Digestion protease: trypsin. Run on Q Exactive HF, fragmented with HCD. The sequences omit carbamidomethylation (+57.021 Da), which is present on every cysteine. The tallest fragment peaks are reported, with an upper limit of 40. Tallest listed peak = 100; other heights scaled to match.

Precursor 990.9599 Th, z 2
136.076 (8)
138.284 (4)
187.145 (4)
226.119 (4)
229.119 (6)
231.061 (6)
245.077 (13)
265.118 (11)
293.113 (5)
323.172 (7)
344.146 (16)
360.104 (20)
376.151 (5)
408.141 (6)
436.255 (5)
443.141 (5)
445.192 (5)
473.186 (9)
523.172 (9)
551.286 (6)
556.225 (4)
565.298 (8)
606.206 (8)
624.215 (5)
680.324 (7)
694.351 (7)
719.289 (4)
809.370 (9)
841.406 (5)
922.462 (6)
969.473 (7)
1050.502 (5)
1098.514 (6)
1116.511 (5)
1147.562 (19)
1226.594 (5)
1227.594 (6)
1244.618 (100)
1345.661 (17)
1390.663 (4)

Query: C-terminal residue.
K (lysine).

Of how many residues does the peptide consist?
Peptide length = 16 residues.

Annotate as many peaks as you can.
551.286 = y4; 680.324 = y5; 809.370 = y6; 922.462 = y7; 1050.502 = y8; 1147.562 = y9; 1244.618 = y10; 1345.661 = y11; 229.119 = b2; 344.146 = b3; 473.186 = b4; 1226.594 = y10-H2O; 1227.594 = y10-NH3; 719.289 = b6-H2O; 445.192 = a4; 226.119 = int PQ; 231.061 = int DD; 245.077 = int DE; 265.118 = int YT; 293.113 = int EY; 323.172 = int PPQ; 360.104 = int DDE; 408.141 = int DEY; 436.255 = int PPQI; 523.172 = int DDEY; 565.298 = int PPQIE; 136.076 = immonium Y

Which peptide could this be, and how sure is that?
IDDEYTPPQIEEFQEK (confident)

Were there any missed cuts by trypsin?
No, none.

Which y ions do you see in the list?
y4, y5, y6, y7, y8, y9, y10 and y11.